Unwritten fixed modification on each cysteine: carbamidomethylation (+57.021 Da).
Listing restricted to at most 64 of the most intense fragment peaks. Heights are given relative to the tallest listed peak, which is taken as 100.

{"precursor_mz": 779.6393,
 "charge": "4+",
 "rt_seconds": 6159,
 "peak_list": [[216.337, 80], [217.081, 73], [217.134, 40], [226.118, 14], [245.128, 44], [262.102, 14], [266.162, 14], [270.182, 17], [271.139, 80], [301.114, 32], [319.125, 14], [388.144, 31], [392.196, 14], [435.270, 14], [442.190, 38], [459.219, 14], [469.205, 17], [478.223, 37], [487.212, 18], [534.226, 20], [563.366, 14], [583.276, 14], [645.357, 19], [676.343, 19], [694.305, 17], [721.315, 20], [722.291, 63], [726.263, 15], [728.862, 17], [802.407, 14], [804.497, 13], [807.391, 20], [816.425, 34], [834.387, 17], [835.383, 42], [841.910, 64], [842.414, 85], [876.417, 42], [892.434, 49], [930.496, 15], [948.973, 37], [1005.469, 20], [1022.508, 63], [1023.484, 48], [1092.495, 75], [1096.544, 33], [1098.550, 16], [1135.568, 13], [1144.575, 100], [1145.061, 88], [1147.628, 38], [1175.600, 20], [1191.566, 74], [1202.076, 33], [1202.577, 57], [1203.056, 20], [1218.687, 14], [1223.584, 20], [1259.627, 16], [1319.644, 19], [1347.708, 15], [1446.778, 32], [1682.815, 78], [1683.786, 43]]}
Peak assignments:
y(5)	676.343
y(7)	876.417
y(8)	1005.469
y(9)	1092.495
y(10)	1191.566
y(11)	1319.644
y(12)^2+	728.862
y(14)	1682.815
y(14)^2+	841.910
y(15)^2+	892.434
y(16)^2+	948.973
y(17)^2+	1022.508
y(19)^2+	1144.575
y(20)^2+	1202.076
b(2)	217.081
b(4)	388.144
b(5)	487.212
y(19)-18^2+	1135.568
b(5)-18	469.205
b(6)-17	583.276
b(11)-17	1202.577
a(5)	459.219
PF-28 internal	217.134
PF internal	245.128
HK internal	266.162
GVI internal	270.182
NGV internal	271.139
ENG internal	301.114
PFF internal	392.196
y(14)^2+ isotope	842.414
Rank 1: SENGVIIDPFFLTPEHKVSEAEELMQR [99%]
Modified residues: none
Formula: C138H215N35O45S
Matched intensity: 57%
Source protein: Inosine-5'-monophosphate dehydrogenase (guaB, A0AAX1K1D5)

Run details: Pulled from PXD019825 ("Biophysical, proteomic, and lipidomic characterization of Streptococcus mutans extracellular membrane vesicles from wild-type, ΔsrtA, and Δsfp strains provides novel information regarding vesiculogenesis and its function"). Sample origin: Streptococcus mutans serotype C. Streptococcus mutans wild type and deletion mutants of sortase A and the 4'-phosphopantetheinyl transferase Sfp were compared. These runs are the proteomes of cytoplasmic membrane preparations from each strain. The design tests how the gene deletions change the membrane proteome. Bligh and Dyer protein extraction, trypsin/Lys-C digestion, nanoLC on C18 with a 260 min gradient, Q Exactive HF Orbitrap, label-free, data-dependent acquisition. Conditions of this sample: material: cytoplasmic membrane; medium: Terleckyj defined medium; genotype: sfp deletion. The proteins were cleaved with trypsin. Data were collected on Q Exactive HF.